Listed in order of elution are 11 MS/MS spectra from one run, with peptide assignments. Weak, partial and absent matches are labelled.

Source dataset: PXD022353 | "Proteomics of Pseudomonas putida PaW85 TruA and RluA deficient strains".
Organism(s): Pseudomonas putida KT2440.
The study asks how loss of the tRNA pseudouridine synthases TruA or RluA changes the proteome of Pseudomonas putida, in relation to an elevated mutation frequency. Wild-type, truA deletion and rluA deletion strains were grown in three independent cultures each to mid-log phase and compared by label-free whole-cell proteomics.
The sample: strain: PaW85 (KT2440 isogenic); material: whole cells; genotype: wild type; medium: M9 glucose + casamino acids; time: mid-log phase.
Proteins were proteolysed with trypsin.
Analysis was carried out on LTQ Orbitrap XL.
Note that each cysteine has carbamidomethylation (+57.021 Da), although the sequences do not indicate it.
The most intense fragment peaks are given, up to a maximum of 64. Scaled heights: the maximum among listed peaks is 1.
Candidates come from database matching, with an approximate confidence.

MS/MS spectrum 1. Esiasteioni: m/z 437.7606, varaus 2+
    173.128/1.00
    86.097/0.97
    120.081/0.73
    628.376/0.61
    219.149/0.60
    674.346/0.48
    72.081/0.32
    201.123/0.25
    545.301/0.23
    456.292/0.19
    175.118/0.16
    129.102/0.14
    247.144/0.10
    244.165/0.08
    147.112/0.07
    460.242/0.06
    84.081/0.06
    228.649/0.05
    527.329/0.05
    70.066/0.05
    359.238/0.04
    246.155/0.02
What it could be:
1) FVTAPIAR	99%
Mods: none
Share of listed intensity explained: 82%
Fragment matches: immonium P = 70.066, immonium V = 72.081, immonium L/I = 86.097, immonium F = 120.081, VT-CO internal = 173.128, y1 = 175.118, VT internal = 201.123, a2 = 219.149, y4++ = 228.649, y2 = 246.155, b2 = 247.144, y3 = 359.238, y4 = 456.292, y5 = 527.329, y6 = 628.376

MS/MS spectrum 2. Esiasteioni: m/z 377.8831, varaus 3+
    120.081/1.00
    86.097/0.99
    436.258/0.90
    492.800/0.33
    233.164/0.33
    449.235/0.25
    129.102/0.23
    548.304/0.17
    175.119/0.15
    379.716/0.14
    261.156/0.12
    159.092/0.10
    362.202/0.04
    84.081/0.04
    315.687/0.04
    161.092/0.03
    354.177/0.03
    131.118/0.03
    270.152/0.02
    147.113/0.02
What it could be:
1) GGLGVSIVSTNK	90%
Mods: none
Share of listed intensity explained: 37%
Fragment matches: immonium K-NH3 = 84.081, immonium L/I = 86.097, y1-H2O = 129.102, y1 = 147.113, y2 = 261.156, y3 = 362.202, y4 = 449.235, y5 = 548.304

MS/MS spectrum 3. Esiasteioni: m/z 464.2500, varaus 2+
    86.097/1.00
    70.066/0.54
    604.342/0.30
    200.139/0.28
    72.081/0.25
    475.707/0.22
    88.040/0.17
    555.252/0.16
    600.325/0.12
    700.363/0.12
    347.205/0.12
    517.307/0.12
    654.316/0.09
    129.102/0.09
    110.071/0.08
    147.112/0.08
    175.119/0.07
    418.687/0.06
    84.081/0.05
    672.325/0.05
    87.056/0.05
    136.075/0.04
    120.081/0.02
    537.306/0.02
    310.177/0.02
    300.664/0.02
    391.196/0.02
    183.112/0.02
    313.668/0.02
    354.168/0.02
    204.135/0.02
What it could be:
1) NLYNLYK	95%
Mods: none
Share of listed intensity explained: 42%
Fragment matches: immonium K-NH3 = 84.081, immonium L/I = 86.097, a1 = 87.056, y1-H2O = 129.102, immonium Y = 136.075, y1 = 147.112, a2 = 200.139, y2 = 310.177, b3 = 391.196, y4 = 537.306, y5 = 700.363

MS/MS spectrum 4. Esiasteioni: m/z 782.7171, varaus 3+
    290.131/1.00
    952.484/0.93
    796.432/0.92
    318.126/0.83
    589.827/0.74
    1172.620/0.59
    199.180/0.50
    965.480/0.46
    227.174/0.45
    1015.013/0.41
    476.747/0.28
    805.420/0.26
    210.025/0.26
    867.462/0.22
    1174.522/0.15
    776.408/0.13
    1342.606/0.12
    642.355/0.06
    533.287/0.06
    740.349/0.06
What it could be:
1) MWVNTYHEIPAHAPFGGYKK	90%
Mods: none
Share of listed intensity explained: 58%
Fragment matches: a2 = 290.131, b2 = 318.126, b12++ = 740.349, y14++ = 776.408, y7 = 796.432, y8 = 867.462, y17++ = 965.480, y18++ = 1015.013, y11 = 1172.620, b9 = 1174.522, b11 = 1342.606

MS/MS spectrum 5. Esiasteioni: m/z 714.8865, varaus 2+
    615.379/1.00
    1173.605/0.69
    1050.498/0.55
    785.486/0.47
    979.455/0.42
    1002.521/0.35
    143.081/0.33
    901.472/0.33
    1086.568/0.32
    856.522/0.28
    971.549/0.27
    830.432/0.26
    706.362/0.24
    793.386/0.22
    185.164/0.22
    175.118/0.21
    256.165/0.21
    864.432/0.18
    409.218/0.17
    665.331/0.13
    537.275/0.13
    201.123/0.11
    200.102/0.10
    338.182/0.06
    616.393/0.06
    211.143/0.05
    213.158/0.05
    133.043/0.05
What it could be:
1) AALSDDAAVGGLQLK	99%
Mods: none
Share of listed intensity explained: 49%
Fragment matches: b2 = 143.081, LS internal = 201.123, b3 = 256.165, y6 = 615.379, y8 = 785.486, y9 = 856.522, y10 = 971.549, y11 = 1086.568, y12 = 1173.605
Further peaks fit a co-eluting peptide: VLCATAMGSTVADAQQQAYR, charge 3, m/z 714.34; its peaks: y1 = 175.118, b2 = 213.158, y2 = 338.182, y3 = 409.218, y4 = 537.275, y5 = 665.331, y7 = 864.432, y8 = 979.455, y9 = 1050.498

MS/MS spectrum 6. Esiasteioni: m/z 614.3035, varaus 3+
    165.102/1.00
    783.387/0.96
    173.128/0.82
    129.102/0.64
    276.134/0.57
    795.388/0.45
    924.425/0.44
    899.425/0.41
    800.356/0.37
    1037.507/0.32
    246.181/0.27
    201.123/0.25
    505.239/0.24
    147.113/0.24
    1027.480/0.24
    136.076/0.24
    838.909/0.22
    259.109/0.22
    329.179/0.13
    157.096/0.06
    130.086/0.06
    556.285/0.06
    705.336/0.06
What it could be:
1) FQGVEDKLEGYAEEVK	90%
Mods: none
Share of listed intensity explained: 55%
Fragment matches: y1-H2O = 129.102, y1-NH3 = 130.086, immonium Y = 136.076, y1 = 147.113, GV internal = 157.096, y2 = 246.181, b2-NH3 = 259.109, b2 = 276.134, y12++ = 705.336, y14++ = 783.387, y7 = 795.388, y8 = 924.425, y9 = 1037.507

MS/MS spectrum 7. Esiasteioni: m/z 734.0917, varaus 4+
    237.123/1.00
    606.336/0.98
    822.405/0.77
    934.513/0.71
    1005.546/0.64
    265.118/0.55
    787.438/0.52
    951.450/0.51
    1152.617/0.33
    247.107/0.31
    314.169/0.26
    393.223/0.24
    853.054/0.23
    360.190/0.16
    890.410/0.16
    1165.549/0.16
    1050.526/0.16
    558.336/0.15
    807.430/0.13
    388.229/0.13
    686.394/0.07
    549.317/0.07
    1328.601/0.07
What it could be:
1) YTLAADMTHEICKAYDVESEGGVAFR	90%
Mods: only the fixed ones
Share of listed intensity explained: 62%
Fragment matches: a2 = 237.123, b2-H2O = 247.107, b2 = 265.118, b3-H2O = 360.190, y3 = 393.223, y5 = 549.317, y6 = 606.336, y8 = 822.405, y24+++ = 890.410, y9 = 951.450, y10 = 1050.526, y11 = 1165.549, y12 = 1328.601
Further peaks fit a co-eluting peptide: EALFAFTQAVVNR, charge 2, m/z 733.39; its peaks: b3 = 314.169, y3 = 388.229, y5 = 558.336, y6 = 686.394, y7 = 787.438, y8 = 934.513, y9 = 1005.546, y10 = 1152.617

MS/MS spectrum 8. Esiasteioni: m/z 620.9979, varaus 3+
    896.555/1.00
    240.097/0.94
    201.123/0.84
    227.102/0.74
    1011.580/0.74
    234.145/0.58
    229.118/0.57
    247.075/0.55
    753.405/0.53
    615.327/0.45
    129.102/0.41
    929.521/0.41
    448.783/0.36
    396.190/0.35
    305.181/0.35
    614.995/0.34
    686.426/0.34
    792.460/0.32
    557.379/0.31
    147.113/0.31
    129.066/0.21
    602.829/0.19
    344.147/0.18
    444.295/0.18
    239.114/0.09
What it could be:
1) QQVGMIFQHFNLLASK	90%
Mods: none
Share of listed intensity explained: 54%
Fragment matches: y1-H2O = 129.102, y1 = 147.113, y4-NH3++ = 201.123, y2 = 234.145, b2-H2O = 239.114, b2-NH3 = 240.097, y3 = 305.181, b4-NH3 = 396.190, y10++ = 602.829, precursor-H2O+++ = 614.995, precursor-NH3+++ = 615.327, y13++ = 753.405, y7 = 792.460, y8 = 929.521

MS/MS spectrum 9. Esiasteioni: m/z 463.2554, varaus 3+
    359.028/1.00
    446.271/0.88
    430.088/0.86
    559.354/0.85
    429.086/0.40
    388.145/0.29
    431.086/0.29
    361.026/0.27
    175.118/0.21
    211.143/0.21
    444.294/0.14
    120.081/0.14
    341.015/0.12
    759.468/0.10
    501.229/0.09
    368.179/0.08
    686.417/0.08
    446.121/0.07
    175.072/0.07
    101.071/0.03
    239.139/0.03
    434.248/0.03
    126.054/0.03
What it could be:
1) DSNAIQSILGTIR	99%
Mods: none
Share of listed intensity explained: 40%
Fragment matches: immonium Q = 101.071, a2 = 175.072, y1 = 175.118, b4 = 388.145, y4 = 446.271, b5 = 501.229, y5 = 559.354, y7 = 759.468

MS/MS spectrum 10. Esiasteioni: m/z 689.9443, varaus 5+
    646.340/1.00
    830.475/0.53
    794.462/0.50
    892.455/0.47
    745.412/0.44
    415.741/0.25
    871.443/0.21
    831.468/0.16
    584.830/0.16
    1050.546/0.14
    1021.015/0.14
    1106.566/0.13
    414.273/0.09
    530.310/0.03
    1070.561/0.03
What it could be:
1) TTGFDAVAAEGGSAAVEAVGAAHNAGISAFVGEELAK	60%
Fragment matches: y6 = 646.340, y7 = 745.412, y18++ = 871.443, y21++ = 1021.015, y10 = 1050.546, y22++ = 1070.561

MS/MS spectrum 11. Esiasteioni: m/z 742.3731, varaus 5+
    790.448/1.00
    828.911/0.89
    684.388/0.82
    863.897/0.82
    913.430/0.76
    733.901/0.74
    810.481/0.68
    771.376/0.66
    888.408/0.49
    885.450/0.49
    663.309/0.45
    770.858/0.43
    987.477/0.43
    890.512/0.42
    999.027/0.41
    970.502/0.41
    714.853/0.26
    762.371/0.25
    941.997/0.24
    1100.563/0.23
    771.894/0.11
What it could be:
1) AKGAQPLGEEGKGDSDWVLLDLNDVIVHMMTAAAR	90%
Mods: none
Share of listed intensity explained: 46%
Fragment matches: y13++ = 714.853, b16++ = 770.858, y15++ = 828.911, b17++ = 863.897, y16++ = 885.450, y8 = 888.408, b18++ = 913.430, y17++ = 941.997, y9 = 987.477, y10 = 1100.563